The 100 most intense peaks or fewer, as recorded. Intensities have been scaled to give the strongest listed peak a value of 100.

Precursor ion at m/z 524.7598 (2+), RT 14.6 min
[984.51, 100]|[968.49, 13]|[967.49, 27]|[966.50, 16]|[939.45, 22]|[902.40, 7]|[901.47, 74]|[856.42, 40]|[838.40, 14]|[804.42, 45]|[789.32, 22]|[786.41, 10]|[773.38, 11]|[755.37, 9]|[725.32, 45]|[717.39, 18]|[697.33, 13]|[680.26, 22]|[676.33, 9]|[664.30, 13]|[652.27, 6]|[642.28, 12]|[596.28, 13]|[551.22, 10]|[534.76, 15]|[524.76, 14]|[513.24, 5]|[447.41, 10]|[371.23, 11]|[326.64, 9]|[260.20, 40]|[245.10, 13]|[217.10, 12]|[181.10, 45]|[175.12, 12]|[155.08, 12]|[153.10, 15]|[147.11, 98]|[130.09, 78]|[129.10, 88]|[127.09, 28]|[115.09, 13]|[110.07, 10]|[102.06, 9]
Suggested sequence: M(ox)PSGRDELK
Conf.: likely
Explained peaks:
  102.06 immonium E
  129.10 y_1-H2O
  130.09 y_1-NH3
  147.11 y_1
  181.10 b_2-CH4SO
  217.10 a_2
  245.10 b_2
  260.20 y_2
  371.23 y_3-H2O
  513.24 internal PSGRD
  524.76 precursor²⁺
  596.28 b_6-CH4SO
  642.28 internal PSGRDE
  717.39 y_6
  725.32 b_7-CH4SO
  786.41 y_7-H2O
  789.32 b_7
  804.42 y_7
  838.40 b_8-CH4SO
  901.47 y_8
  902.40 b_8

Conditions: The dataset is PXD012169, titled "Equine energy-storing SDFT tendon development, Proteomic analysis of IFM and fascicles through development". Organism of origin: Equus caballus. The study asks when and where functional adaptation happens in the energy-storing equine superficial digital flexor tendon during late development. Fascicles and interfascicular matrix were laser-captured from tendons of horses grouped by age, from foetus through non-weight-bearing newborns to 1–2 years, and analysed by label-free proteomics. Proteolytic enzyme: trypsin. Spectra were acquired on Q Exactive.